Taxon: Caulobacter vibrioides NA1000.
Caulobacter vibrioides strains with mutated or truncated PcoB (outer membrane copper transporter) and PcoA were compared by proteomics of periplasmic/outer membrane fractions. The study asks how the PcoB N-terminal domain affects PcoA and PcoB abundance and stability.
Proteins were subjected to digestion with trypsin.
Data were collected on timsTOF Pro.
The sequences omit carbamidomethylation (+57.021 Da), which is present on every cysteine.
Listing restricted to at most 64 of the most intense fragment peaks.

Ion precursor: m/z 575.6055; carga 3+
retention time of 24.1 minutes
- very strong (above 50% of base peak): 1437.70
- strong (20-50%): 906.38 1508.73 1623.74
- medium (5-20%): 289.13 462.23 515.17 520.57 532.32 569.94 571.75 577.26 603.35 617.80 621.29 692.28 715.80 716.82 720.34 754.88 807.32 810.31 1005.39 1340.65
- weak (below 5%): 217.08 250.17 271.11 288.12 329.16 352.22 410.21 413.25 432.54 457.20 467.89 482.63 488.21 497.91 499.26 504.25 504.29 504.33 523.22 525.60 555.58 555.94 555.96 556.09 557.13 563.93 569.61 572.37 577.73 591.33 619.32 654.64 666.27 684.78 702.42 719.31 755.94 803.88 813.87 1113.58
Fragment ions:
462.23: y4
577.26: y5
692.28: y6
807.32: y7
906.38: y8
571.75: y10 2+
621.29: y11 2+
1340.65: y12
1437.70: y13
1508.73: y14
754.88: y14 2+
1623.74: y15
217.08: b2
288.12: b3
803.88: y15-NH3 2+
569.61: precursor-H2O 3+
569.94: precursor-NH3 3+
532.32: internal PVVHV
Sequences that fit:
  TDAPVVHVVDDDESAR (0.99)
Modified residues: none | Share of listed intensity explained: 59% | Cleavages seen: 11 of 15 | From protein: Two-component response regulator FixJ (fixJ, A0A0H3C6K9) | Precursor neutral mass: 1723.795 Da | Order not shown by the fragments: H7-V8, E13-R16